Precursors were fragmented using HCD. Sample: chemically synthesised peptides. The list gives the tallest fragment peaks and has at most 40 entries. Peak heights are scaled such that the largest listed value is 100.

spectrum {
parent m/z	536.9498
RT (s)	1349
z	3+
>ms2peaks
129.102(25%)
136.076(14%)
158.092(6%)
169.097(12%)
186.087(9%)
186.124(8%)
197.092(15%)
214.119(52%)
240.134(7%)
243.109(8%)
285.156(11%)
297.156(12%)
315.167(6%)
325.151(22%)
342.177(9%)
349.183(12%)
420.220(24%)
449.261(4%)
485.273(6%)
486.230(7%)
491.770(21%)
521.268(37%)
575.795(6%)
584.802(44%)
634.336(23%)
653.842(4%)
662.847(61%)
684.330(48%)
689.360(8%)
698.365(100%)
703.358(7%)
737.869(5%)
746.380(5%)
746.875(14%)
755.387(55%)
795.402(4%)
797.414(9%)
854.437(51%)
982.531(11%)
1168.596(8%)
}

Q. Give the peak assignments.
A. 349.183 [y3 +SSR]; 420.220 [y4 +A]; 521.268 [y5 +T]; 684.330 [y6 +Y]; 797.414 [y7 +I]; 854.437 [y8 +G]; 982.531 [y9 +K]; 491.770 [y9²⁺]; 1168.596 [y11 +GE]; 584.802 [y11²⁺]; 634.336 [y12²⁺ +V]; 662.847 [y13²⁺ +G]; 698.365 [y14²⁺ +A]; 755.387 [y15²⁺ +N]; 214.119 [b2 +VN]; 285.156 [b3 +A]; 342.177 [b4 +G]; 158.092 [y1-NH3]; 575.795 [y11-H2O²⁺]; 653.842 [y13-H2O²⁺]; 689.360 [y14-H2O²⁺]; 746.380 [y15-H2O²⁺]; 746.875 [y15-NH3²⁺]; 197.092 [b2-NH3]; 325.151 [b4-NH3]; 795.402 [b9-NH3]; 186.124 [a2]; 186.087 [int NA]; 243.109 [int NAG]; 297.156 [int GEK-H2O]; 315.167 [int GEK]; 136.076 [imm. Y]

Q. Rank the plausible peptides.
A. VNAGVGEKGIYTASSR
Conf.: 99%

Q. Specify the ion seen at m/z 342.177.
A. m/z 342.177 is assigned as b4, that is, the first 4 residues (VNAG), charge 1+.

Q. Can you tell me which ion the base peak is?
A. The peak at m/z 698.365 belongs to y14²⁺, i.e. the last 14 residues (AGVGEKGIYTASSR), charge 2+.

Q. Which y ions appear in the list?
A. y3, y4, y5, y6, y7, y8, y9, y11, y12, y13, y14 and y15.

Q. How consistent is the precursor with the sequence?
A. The error is +0.5 ppm relative to the theoretical m/z of 536.9495.